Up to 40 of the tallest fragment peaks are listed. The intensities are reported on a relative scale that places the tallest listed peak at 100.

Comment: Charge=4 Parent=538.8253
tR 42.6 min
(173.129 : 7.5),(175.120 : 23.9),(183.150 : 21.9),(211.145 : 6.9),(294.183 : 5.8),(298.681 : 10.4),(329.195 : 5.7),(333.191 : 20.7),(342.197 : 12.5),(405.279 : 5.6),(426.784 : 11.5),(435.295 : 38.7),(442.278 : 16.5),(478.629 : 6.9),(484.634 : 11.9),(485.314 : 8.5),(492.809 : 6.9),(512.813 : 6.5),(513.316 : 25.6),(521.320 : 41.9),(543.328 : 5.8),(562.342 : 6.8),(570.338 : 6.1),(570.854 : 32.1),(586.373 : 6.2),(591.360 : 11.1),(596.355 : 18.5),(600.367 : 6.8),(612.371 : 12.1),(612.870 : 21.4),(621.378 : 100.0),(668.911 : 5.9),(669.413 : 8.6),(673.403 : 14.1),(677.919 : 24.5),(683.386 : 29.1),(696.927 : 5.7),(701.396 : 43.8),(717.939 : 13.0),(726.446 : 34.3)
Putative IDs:
1. RTALATSPITVGDLGIVRRR [firm, 99%]
Mods: none; Elemental formula: C92H166N32O27; Error: +5.6 ppm; Intensity explained: 85%; Organism: Homo sapiens; Observed mass: 2151.272 Da; Order not shown by the fragments: R1-A3, T6-S7, L14-R19
Assignments:
(173.129 : 7.5) "?",(175.120 : 23.9) "y1",(183.150 : 21.9) "int PI-CO",(211.145 : 6.9) "int PI",(294.183 : 5.8) "?",(298.681 : 10.4) "b6-H2O 2+",(329.195 : 5.7) "b3",(333.191 : 20.7) "?",(342.197 : 12.5) "b7-H2O 2+",(405.279 : 5.6) "?",(426.784 : 11.5) "y7-NH3 2+",(435.295 : 38.7) "y7 2+",(442.278 : 16.5) "b4",(478.629 : 6.9) "?",(484.634 : 11.9) "y13 3+",(485.314 : 8.5) "?",(492.809 : 6.9) "y8 2+",(512.813 : 6.5) "?",(513.316 : 25.6) "b5",(521.320 : 41.9) "y9 2+",(543.328 : 5.8) "?",(562.342 : 6.8) "y10-NH3 2+",(570.338 : 6.1) "?",(570.854 : 32.1) "y10 2+",(586.373 : 6.2) "?",(591.360 : 11.1) "?",(596.355 : 18.5) "b6-H2O",(600.367 : 6.8) "?",(612.371 : 12.1) "y11-H2O 2+",(612.870 : 21.4) "y11-NH3 2+",(621.378 : 100.0) "y11 2+",(668.911 : 5.9) "y12-H2O 2+",(669.413 : 8.6) "y12-NH3 2+",(673.403 : 14.1) "a7",(677.919 : 24.5) "y12 2+",(683.386 : 29.1) "b7-H2O",(696.927 : 5.7) "?",(701.396 : 43.8) "b7",(717.939 : 13.0) "y13-NH3 2+",(726.446 : 34.3) "y13 2+"

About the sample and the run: Origin (species): Homo sapiens. Proteolytic enzyme: trypsin. Fragmentation technique: HCD.